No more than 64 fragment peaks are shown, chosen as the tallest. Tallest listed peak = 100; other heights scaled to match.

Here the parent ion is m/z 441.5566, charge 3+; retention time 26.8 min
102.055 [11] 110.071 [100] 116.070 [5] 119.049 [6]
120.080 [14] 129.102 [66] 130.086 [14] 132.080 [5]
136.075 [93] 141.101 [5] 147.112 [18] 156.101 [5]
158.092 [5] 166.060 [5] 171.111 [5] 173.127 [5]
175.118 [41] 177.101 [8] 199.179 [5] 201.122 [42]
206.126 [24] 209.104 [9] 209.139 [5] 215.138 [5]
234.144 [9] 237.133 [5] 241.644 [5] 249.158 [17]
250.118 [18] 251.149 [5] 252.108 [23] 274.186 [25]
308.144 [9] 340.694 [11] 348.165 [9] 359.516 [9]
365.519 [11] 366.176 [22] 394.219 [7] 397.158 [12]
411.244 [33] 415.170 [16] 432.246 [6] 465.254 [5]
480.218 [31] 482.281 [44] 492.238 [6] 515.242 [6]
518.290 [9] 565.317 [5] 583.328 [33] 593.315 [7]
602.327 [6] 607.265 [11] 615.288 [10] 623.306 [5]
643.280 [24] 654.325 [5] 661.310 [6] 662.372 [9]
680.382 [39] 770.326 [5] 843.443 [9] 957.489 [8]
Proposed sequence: DIHNYPTAHVR
Confidence: 0.99
PTMs: none
Formula: C58H87N19O17
Calculated monoisotopic mass: 1321.6527 Da
Precursor error: -3.6 ppm
Share of listed intensity explained: 68%
Backbone bonds with an ion: 9 of 10
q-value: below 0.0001
Measured neutral mass: 1321.648 Da
Labelled peaks: {"175.118": "y1+", "274.186": "y2+", "411.244": "y3+", "206.126": "y3++", "482.281": "y4+", "241.644": "y4++", "583.328": "y5+", "680.382": "y6+", "340.694": "y6++", "843.443": "y7+", "957.489": "y8+", "365.519": "y9+++", "366.176": "b3+", "480.218": "b4+", "643.280": "b5+", "158.092": "y1-NH3+", "394.219": "y3-NH3+", "465.254": "y4-NH3+", "565.317": "y5-H2O+", "662.372": "y6-H2O+", "348.165": "b3-H2O+", "201.122": "a2+", "615.288": "a5+", "209.104": "internal AH", "209.139": "internal HV-CO", "237.133": "internal HV", "251.149": "internal IH", "252.108": "internal HN", "415.170": "internal HNY", "110.071": "Imm-H", "136.075": "Imm-Y"}

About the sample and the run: The biological source of the sample is Mytilus edulis. Sample conditions: material: digestive gland mitochondria; extract: phosphoprotein enrichment; treatment: hypoxia-reoxygenation (10 min anoxia, 15 min reoxygenation). enzyme=trypsin. MS instrument: Q Exactive.